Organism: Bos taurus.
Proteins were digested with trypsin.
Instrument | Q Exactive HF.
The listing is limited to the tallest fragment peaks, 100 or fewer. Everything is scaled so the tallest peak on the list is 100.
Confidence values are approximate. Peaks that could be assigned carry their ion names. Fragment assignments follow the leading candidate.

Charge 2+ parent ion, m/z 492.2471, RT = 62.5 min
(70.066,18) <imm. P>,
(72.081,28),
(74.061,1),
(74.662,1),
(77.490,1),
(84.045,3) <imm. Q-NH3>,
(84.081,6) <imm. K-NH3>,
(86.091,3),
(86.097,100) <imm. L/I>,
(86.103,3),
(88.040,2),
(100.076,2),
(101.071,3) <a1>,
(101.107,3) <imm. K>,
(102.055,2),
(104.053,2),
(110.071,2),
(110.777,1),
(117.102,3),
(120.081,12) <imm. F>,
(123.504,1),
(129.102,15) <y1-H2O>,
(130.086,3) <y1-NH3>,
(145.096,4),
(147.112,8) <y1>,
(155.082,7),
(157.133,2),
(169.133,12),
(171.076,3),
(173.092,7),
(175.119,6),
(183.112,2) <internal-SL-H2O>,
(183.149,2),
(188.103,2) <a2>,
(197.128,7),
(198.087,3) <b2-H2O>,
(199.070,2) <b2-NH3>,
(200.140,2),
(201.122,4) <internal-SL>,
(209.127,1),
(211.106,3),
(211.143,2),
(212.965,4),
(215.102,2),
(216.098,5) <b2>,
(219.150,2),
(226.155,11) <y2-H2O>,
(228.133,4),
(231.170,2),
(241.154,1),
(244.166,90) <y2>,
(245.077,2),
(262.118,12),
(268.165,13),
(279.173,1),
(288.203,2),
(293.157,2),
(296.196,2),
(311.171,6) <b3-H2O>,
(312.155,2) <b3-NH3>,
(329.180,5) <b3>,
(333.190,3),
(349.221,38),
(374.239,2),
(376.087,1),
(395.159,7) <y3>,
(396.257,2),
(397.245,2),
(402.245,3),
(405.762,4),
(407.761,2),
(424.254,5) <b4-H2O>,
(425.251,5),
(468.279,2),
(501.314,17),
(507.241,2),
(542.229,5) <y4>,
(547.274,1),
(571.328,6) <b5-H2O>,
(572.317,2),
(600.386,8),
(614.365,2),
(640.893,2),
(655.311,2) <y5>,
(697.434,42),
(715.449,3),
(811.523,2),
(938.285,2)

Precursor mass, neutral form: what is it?
982.480 Da, from (m/z − 1.00728) × 2.

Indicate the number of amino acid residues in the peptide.
8 residues.

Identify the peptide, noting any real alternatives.
QSLLFC[Trioxidation]PK
How sure: 0.90

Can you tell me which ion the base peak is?
The ion imm. L/I accounts for m/z 86.097: the immonium ion of leucine or isoleucine.

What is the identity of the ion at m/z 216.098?
m/z 216.098 represents b2, namely the first 2 residues (QS), charge 1+.